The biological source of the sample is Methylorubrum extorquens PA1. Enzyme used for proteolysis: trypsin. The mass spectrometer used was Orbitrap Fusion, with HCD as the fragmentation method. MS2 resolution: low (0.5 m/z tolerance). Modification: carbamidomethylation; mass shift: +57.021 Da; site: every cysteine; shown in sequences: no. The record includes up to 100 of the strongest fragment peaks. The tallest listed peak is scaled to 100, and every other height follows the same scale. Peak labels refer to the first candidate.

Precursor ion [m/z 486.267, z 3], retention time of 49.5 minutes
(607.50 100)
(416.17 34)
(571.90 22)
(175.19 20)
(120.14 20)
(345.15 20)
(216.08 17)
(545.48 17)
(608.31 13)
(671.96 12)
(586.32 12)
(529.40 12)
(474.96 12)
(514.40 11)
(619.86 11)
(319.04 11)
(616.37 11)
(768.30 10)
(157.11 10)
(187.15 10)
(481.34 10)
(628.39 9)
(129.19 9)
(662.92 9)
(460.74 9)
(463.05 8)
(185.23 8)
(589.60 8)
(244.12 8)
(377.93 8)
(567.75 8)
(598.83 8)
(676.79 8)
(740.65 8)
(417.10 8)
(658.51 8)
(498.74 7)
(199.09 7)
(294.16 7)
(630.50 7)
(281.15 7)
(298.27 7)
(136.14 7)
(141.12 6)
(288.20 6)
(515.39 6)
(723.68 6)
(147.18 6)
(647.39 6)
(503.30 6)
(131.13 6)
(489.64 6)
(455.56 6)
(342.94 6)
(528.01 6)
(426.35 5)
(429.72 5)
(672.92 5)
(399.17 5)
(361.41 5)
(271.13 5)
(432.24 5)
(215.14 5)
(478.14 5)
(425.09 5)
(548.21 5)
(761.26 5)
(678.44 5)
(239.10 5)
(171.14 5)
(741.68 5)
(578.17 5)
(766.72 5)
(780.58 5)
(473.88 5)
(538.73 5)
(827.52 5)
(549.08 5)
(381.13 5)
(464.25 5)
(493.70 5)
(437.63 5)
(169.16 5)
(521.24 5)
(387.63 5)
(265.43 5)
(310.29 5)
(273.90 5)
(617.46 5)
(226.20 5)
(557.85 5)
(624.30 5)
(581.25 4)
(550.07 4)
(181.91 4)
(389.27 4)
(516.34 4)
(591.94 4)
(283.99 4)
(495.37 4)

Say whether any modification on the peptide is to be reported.
No.

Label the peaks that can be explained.
y1-H2O+ (157.11), y1+ (175.19), a2+ or b4++ (216.08), b2+ (244.12), y3+ (345.15), y4+ (416.17), y4+ 13C (417.10), y10++ (514.40), y5+ (529.40), y11++ (571.90), b5+ (586.32), y12++ (607.50), y6+ (630.50), y13-H2O++ (662.92), y13++ (671.96), b8+ (827.52)

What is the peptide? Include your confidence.
1) NEADRLGATLAAVR | 99%

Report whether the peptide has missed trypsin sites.
Count: 1. Location: after R5.

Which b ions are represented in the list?
b2, b5 and b8.

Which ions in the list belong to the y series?
y1, y3, y4, y5, y6, y10, y11, y12 and y13.